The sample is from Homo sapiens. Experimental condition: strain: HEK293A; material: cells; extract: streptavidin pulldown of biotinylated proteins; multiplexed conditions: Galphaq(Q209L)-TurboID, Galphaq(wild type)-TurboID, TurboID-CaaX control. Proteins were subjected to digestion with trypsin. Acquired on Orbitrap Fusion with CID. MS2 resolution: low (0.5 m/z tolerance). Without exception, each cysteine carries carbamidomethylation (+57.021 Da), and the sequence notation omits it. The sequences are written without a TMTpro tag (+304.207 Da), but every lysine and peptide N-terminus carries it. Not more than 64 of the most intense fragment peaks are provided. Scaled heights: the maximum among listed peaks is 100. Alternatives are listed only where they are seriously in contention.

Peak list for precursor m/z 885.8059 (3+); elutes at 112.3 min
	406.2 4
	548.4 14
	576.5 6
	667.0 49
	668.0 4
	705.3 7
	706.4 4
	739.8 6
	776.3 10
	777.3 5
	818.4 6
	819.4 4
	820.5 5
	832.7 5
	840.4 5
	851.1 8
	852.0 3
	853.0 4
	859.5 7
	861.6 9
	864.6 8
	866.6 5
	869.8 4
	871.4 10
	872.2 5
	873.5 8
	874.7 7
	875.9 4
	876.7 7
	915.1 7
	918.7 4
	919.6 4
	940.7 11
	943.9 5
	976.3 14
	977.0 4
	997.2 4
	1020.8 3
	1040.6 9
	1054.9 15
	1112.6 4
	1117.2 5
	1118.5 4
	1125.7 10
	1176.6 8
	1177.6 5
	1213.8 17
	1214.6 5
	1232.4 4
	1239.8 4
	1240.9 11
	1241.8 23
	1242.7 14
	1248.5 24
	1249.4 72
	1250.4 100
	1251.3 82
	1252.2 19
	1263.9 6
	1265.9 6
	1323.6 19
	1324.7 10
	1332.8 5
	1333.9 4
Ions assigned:
406.2  b1
548.4  y2
576.5  b3
667.0  y8^2
705.3  b4
706.4  b4+i
776.3  y4
777.3  y4+i
818.4  y11^2
940.7  b14^2
976.3  y14^2
1040.6  y15^2
1054.9  b16^2
1118.5  y6
1125.7  y17^2
1213.8  y7-H2O
1214.6  y7-H2O+i
1323.6  b10
1324.7  b10+i
1332.8  y8
1333.9  y8+i
Rank 1: TGLENSNSTDTLWRPMPK
Conf.: confident
PTMs: only the fixed ones; Calculated monoisotopic mass: 2654.3983 Da; Precursor error: -0.9 ppm; Explained intensity: 30%; Bond coverage: 8 of 17; Protein match: MAX gene-associated protein (MGA, Q8IWI9); Organism: Homo sapiens; Neutral mass: 2654.396 Da; Residues whose order the peaks leave open: G2-L3, N5-N7, S8-D10, T11-L12, W13-R14, P15-M16, P17-K18